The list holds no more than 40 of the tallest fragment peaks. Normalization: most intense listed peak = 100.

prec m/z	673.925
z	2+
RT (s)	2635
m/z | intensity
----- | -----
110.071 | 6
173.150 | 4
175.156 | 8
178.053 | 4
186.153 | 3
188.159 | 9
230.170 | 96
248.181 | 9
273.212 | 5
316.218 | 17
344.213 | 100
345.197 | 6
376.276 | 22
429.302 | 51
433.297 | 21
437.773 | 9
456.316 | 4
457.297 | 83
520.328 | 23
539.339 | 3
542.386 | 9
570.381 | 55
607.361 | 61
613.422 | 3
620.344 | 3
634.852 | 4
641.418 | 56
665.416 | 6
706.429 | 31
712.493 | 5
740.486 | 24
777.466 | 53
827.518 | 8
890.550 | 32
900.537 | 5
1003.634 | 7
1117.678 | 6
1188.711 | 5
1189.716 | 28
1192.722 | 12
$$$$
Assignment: [+229.1629]-NIIAVSSGK[+229.1629] (prob. 99%)
Chemical formula: C54[13C]8H109N13[15N]2O17
Matched intensity: 85%
Explained peaks:
- 344.21: b1
- 230.17: intact tag
- 457.30: b2
- 607.36: y4
- 641.42: b4
- 570.38: b3
- 777.47: y6
- 429.30: a2
- 890.55: y7
- 706.43: y5
- 740.49: b5
- 520.33: y3
- 376.28: y1
- 433.30: y2
- 316.22: a1
- 542.39: a3
- 827.52: b6
- 1003.63: y8
- 665.42: prec-NH3(2+)
- 712.49: a5
- 613.42: a4

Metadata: Proteins were digested with trypsin.